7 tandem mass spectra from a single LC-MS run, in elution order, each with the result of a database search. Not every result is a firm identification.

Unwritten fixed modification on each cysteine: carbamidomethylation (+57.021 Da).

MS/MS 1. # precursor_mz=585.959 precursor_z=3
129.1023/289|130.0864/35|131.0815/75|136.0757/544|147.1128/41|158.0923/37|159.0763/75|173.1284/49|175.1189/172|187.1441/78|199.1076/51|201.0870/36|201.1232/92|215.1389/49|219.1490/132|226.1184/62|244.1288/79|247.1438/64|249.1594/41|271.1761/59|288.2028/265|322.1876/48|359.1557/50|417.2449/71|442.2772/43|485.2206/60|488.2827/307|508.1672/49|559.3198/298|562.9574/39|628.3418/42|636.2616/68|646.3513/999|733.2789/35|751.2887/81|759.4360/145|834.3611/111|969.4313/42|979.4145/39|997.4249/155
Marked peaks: no ion series assigned
Sequences that fit: unassigned

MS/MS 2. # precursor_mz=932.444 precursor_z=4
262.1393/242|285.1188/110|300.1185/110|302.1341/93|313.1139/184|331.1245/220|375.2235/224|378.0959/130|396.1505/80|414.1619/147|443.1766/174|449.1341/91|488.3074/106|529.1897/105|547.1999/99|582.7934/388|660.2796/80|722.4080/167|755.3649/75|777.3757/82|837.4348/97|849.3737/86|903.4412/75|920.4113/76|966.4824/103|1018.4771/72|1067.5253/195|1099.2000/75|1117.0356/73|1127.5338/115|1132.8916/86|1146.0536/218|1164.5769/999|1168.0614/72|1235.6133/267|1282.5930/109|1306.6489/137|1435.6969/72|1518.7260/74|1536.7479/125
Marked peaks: no ion series assigned
Sequences that fit: no reliable match

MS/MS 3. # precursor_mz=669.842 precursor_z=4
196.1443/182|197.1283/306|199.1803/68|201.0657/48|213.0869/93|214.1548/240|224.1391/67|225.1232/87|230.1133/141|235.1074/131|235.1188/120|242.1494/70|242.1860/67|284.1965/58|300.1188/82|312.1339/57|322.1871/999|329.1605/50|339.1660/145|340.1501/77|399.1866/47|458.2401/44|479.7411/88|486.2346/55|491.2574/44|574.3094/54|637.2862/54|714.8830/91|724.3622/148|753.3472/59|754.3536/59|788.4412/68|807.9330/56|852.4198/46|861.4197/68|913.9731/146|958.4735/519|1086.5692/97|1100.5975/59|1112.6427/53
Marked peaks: no ion series assigned
Sequences that fit: no peptide assigned

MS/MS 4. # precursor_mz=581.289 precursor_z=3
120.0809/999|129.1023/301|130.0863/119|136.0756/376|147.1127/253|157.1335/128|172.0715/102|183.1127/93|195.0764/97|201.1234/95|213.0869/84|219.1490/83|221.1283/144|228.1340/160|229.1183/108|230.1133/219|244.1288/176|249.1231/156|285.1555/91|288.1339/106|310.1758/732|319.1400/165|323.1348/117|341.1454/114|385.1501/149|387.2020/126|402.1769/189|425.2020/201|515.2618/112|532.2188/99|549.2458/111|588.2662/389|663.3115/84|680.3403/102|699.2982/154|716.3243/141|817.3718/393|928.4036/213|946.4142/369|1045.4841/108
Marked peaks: no ion series assigned
Sequences that fit: unassigned

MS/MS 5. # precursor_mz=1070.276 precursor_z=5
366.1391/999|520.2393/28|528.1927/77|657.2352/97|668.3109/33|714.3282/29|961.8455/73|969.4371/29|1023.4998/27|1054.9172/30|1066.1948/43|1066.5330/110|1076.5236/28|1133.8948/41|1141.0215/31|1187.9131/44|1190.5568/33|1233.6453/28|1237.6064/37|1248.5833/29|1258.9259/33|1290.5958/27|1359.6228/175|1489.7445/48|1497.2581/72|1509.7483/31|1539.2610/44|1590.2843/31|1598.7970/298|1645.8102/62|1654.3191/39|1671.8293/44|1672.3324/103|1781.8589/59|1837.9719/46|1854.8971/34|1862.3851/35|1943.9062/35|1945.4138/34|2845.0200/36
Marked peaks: no ion series assigned
Sequences that fit: unassigned

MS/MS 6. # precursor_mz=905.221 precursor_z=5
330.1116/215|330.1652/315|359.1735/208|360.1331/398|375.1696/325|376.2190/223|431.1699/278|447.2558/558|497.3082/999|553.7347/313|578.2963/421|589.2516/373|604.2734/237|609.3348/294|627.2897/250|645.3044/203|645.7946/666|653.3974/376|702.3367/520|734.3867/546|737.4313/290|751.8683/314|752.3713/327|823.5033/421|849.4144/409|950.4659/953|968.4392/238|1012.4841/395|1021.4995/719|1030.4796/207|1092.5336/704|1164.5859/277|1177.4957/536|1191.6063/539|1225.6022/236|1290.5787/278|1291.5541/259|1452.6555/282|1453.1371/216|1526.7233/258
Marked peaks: no ion series assigned
Sequences that fit: unassigned

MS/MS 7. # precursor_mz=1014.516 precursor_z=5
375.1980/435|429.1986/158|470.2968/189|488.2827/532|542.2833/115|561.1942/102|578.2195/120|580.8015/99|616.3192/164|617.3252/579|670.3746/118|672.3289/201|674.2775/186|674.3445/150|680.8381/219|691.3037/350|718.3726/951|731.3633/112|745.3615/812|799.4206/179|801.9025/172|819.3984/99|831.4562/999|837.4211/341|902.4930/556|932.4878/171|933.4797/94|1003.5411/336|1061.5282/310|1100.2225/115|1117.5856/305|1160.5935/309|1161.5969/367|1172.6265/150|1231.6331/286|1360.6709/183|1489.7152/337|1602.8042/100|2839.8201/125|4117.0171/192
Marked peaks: no ion series assigned
Sequences that fit: unknown

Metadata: Taxon: Roseburia intestinalis L1-82. Experimental condition: strain: L1-82; genome: PRJNA30005; medium: YCFA with 0.5% glucose; time: mid-exponential phase. enzyme=trypsin. Instrument: Q Exactive; fragmentation: HCD.